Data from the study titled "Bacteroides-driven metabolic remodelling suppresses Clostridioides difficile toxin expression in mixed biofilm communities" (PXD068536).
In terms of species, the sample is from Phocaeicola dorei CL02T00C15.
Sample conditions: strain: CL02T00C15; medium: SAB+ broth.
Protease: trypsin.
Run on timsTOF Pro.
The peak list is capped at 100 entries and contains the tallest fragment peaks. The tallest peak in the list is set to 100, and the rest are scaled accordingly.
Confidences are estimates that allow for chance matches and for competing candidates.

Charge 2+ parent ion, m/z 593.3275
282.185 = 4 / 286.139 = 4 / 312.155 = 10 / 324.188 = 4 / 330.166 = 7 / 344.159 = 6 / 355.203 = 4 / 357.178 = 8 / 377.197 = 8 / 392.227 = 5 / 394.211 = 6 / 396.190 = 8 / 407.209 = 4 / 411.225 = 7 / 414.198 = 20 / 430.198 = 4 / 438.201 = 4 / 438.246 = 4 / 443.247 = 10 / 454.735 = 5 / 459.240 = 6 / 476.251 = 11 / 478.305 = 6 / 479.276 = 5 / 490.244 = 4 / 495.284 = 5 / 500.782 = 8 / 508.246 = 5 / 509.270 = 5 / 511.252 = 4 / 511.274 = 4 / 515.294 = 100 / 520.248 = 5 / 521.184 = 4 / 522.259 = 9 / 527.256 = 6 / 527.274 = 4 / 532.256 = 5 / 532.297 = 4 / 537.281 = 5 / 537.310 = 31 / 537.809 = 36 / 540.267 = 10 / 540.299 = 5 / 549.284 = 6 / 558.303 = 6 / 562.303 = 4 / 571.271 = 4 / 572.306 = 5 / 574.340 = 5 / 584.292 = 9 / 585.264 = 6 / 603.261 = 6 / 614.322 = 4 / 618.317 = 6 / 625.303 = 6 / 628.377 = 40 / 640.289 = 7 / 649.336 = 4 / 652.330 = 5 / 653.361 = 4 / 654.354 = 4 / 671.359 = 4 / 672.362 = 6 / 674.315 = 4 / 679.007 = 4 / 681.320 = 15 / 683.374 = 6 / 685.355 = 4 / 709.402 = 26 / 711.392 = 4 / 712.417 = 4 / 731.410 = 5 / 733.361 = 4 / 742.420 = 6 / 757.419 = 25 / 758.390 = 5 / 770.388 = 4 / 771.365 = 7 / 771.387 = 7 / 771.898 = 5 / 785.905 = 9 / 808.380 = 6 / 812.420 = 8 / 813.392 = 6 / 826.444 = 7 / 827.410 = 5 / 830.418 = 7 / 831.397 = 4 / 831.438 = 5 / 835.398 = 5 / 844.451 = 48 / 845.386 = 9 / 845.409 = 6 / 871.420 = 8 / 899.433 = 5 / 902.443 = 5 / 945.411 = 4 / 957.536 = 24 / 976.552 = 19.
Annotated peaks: 515.29 -> y5, 628.38 -> y6, 757.42 -> y7, 844.45 -> y8, 957.54 -> y9, 479.28 -> y9^2, 671.36 -> b6, 826.44 -> y8-H2O, 324.19 -> b3-H2O, 411.23 -> b4-H2O, 540.27 -> b5-H2O, 312.16 -> internal-LSE-H2O, 330.17 -> internal-LSE, 443.25 -> internal-LSEL
ID: EVLSELPSGVR
Assignment confidence: confident, 99%
Elemental formula: C51H88N14O18 | Precursor mass error: +0.3 ppm | Explained intensity: 34% | Protein's organism: Phocaeicola dorei | Residues the ladder does not order: E1-V2, P7-R11